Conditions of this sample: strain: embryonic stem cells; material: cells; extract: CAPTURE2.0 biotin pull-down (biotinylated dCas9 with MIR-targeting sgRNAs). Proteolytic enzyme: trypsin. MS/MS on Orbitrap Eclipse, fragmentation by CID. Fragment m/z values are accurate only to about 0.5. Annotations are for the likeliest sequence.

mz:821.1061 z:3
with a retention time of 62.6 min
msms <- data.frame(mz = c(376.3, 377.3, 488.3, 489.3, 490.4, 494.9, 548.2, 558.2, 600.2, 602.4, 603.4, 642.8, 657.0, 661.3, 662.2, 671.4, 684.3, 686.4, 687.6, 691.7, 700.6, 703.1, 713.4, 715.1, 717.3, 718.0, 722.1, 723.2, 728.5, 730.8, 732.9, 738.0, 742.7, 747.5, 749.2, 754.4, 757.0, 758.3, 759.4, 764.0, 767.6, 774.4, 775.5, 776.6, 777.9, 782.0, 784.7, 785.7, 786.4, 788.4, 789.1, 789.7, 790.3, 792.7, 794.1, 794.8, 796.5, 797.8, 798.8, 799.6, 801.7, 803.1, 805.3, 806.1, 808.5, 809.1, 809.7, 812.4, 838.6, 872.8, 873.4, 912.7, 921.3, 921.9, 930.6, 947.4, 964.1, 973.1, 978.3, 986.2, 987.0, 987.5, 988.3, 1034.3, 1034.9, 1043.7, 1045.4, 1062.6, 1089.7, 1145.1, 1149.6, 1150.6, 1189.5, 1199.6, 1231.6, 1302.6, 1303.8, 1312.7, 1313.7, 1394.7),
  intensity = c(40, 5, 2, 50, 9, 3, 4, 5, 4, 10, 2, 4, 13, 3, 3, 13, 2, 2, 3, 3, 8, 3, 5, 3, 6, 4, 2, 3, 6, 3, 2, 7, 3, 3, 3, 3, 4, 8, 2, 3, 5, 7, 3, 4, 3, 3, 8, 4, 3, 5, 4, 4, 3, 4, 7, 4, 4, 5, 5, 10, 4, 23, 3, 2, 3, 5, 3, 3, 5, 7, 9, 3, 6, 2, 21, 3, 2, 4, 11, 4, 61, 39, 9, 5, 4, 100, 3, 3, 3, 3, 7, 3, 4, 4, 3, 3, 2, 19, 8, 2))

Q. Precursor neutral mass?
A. Take the m/z, subtract 1.00728, multiply what remains by 3, and you get 2460.296 Da.

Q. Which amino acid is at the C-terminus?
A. Lysine, i.e. K.

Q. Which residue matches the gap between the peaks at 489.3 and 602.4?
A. The observed gap, 113.1, agrees with the residue mass of leucine or isoleucine (L/I), 113.1.

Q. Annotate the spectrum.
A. {"y1 +K(+229.16)": 376.3, "y2 +I": 489.3, "y3 +I": 602.4, "y7": 1062.6, "y8 +S": 1149.6, "y11(2+) +PDI": 738.0, "b4": 671.4, "b7 +SDN": 987.5, "b9 +PD": 1199.6, "b10 +I": 1312.7, "b10(2+)": 657.0, "b11(2+) +S": 700.6, "b15(2+)": 930.6, "b16(2+) +I": 987.0, "b17(2+) +I": 1043.7, "b5 or b12(2+)": 758.3, "b6 or b14(2+)": 873.4, "y1 13C": 377.3, "y2 13C": 490.4, "y3 13C": 603.4, "b7 13C": 988.3, "y8 13C": 1150.6, "b10 13C": 1313.7}

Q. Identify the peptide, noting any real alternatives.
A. (+229.16)-SQILSDNPDISDETDIIK(+229.16) 0.99

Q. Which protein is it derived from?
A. WD repeat and HMG-box DNA-binding protein 1 (Wdhd1, P59328), residues 1020 to 1037.